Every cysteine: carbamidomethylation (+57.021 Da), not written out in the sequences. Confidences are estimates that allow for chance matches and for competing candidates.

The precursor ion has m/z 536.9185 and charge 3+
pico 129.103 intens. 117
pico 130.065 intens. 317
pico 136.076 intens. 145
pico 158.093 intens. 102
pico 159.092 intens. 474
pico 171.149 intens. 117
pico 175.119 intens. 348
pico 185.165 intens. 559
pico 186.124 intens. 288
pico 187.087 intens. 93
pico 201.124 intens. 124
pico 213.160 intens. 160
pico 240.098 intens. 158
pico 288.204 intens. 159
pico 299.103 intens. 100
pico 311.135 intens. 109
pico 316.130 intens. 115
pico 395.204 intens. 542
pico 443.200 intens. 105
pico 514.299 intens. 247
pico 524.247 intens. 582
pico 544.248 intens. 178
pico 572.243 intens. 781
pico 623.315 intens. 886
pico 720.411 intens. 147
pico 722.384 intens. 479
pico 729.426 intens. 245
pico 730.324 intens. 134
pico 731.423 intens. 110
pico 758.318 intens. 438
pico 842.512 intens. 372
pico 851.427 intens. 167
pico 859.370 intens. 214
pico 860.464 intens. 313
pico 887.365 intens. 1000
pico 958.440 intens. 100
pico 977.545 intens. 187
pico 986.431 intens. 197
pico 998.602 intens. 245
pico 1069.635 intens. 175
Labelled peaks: 175.119 y1, 395.204 y3, 524.247 y4, 623.315 y5, 722.384 y6, 851.427 y7, 443.200 b4, 572.243 b5, 758.318 b6, 887.365 b7, 986.431 b8, 158.093 y1-17, 544.248 a5, 730.324 a6, 859.370 a7, 958.440 a8, 316.130 int. EW, 136.076 imm(Y), 159.092 imm(W)
Peptide candidates:
  RDNGEWEVVEGYR (confident)
PTMs: none | Molecular formula: C69H101N21O24 | Precursor error: +0.5 ppm | Intensity explained: 62% | Backbone bonds with an ion: 8 of 12 | Protein: glutamate dehydrogenase [NAD(P)(+)] (glud1b, A0A8C4IDJ8) | Position in protein: 108-120 | Measured neutral mass: 1607.734 Da | Order not fixed by the main ion series: R1-G4, G11-Y12
Probable co-eluting peptide: VLEQAAGVLSKPELR (3+), giving 213.160 b2, 288.204 y2, 514.299 y4, 729.426 y6, 842.512 y7, 998.602 y9, 1069.635 y10

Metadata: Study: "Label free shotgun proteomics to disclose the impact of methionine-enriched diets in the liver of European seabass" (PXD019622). Sample source (organism): Dicentrarchus labrax. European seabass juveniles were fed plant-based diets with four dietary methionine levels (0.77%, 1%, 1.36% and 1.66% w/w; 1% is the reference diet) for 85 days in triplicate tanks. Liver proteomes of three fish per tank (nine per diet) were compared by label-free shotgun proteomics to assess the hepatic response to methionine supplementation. The proteins underwent trypsin digestion. Which instrument? Q Exactive.